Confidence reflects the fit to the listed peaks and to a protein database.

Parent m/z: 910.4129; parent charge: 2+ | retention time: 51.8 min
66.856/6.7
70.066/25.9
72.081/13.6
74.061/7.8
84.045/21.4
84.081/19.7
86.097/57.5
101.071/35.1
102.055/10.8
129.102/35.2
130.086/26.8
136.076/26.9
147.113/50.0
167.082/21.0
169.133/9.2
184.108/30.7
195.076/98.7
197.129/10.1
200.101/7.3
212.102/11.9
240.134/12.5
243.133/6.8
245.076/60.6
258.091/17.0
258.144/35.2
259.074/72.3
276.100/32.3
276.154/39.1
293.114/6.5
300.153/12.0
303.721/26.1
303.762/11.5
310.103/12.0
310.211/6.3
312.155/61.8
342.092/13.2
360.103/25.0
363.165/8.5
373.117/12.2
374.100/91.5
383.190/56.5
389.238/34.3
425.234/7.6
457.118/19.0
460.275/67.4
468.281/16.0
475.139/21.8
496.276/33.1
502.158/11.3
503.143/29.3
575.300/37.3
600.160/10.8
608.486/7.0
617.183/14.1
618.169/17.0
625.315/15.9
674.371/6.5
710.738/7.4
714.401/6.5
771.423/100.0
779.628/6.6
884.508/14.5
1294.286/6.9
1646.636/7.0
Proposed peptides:
1. QM[Oxidation]DEDDSVLPVDALEK: very high
Mods: oxidation on M2
Elemental formula: C75H122N18O32S
Theoretical neutral mass: 1818.8193 Da
Intensity explained: 76%
Bond coverage: 9 of 15
Protein: DNA-directed RNA polymerase subunit beta (rpoB, A0A3F3HHE0)
Species: Fructobacillus tropaeoli
Precursor neutral mass: 1818.811 Da
Residues the ladder does not order: Q1-M2, D3-V8
Peaks accounted for:
- imm(P), 70.066
- imm(V), 72.081
- imm(E-H2O), 84.045
- imm(K-NH3), 84.081
- imm(L/I), 86.097
- a1, 101.071
- imm(E), 102.055
- y1-H2O, 129.102
- y1-NH3, 130.086
- y1, 147.113
- int(PV-CO), 169.133
- int(PV), 197.129
- b2-CH4SO, 212.102
- int(LE), 243.133
- int(DE), 245.076
- b2-H2O, 258.091
- y2-H2O, 258.144
- b2-NH3, 259.074
- b2, 276.100
- y2, 276.154
- int(DAL), 300.153
- int(VLP), 310.211
- int(PVD), 312.155
- int(DED-H2O), 342.092
- int(DED), 360.103
- b3-H2O, 373.117
- b3-NH3, 374.100
- int(PVDA), 383.190
- y3, 389.238
- y4, 460.275
- int(PVDAL), 496.276
- b4-H2O, 502.158
- b4-NH3, 503.143
- y5, 575.300
- b5-H2O, 617.183
- b5-NH3, 618.169
- int(PVDALE), 625.315
- y6, 674.371
- y7, 771.423
- y8, 884.508

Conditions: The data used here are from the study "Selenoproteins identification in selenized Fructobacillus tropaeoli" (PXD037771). The sample originates from Fructobacillus tropaeoli. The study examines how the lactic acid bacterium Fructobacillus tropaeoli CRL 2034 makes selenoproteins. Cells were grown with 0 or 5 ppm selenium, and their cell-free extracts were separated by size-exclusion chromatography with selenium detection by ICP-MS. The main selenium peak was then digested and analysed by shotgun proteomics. Conditions of this sample: strain: CRL 2034; material: cell-free extract; medium: MRSf; time: 24 h growth; extract: size-exclusion chromatography selenium peak fraction, trypsin digest. Protease used: trypsin. Mass spectrometer: Q Exactive HF. Fragmentation method: HCD.